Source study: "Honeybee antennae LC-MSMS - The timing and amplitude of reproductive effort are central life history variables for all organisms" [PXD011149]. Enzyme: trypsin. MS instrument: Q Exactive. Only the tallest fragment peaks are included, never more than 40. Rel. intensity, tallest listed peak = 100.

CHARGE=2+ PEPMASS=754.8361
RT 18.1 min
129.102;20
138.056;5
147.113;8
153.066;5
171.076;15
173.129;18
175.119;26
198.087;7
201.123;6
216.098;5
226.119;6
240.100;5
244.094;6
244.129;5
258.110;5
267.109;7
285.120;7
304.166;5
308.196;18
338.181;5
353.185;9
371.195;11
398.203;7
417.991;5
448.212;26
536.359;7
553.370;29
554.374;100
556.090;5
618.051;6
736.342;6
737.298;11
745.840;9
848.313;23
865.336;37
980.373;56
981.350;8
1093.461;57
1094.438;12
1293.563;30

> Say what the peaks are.
175.119 [y1], 304.166 [y2], 448.212 [y4], 737.298 [y6], 865.336 [y7], 980.373 [y8], 1093.461 [y9], 1293.563 [y11], 216.098 [b2], 848.313 [y7-NH3], 198.087 [b2-H2O], 285.120 [b3-H2O], 398.203 [b4-H2O], 745.840 [parent-H2O²⁺], 173.129 [SI-CO internal], 201.123 [SI internal], 244.094 [DQ internal]

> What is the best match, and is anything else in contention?
QSSILDQC[Carbamidomethyl]EGSER
Posterior probability: 99%

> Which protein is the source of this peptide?
Uncharacterized protein LOC551356 isoform X1 (LOC551356, A0A7M7MXR6), residues 15318 to 15330.